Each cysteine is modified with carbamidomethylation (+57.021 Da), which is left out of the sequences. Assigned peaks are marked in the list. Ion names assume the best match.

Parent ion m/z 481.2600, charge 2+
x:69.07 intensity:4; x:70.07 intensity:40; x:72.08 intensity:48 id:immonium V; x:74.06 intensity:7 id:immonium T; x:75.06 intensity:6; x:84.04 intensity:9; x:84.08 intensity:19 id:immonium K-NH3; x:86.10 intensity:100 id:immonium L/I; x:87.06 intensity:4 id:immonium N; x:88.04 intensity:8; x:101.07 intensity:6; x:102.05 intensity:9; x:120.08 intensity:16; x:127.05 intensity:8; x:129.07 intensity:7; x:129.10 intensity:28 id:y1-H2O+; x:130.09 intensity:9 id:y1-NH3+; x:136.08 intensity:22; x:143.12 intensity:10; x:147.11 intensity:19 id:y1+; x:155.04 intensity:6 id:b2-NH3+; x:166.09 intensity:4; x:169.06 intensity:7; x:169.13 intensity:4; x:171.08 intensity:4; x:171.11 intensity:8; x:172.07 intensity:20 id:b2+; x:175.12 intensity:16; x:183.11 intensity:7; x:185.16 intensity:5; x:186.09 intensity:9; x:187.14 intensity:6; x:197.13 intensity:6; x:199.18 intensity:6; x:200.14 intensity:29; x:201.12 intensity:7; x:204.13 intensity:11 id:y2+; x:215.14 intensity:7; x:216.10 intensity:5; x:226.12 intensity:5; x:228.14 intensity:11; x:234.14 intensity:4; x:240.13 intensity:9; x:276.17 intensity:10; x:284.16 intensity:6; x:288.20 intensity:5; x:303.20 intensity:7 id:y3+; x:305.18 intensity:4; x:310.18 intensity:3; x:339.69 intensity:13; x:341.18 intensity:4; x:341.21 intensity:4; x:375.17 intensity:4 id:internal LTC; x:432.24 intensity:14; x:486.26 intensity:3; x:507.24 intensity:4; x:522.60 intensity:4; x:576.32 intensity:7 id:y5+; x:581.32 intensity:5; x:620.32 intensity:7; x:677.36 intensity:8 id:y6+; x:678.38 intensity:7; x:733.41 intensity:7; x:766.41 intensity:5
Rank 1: GNLTCIVGK
Assignment confidence: 0.99
PTMs: only the fixed ones | Monoisotopic mass: 960.5063 Da | Error: -0.8 ppm | Bond coverage: 6 of 8 | Species: Saccharomyces cerevisiae

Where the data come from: organism=Saccharomyces cerevisiae. Cleavage enzyme: trypsin. The mass spectrometer used was Q Exactive, with HCD as the fragmentation method.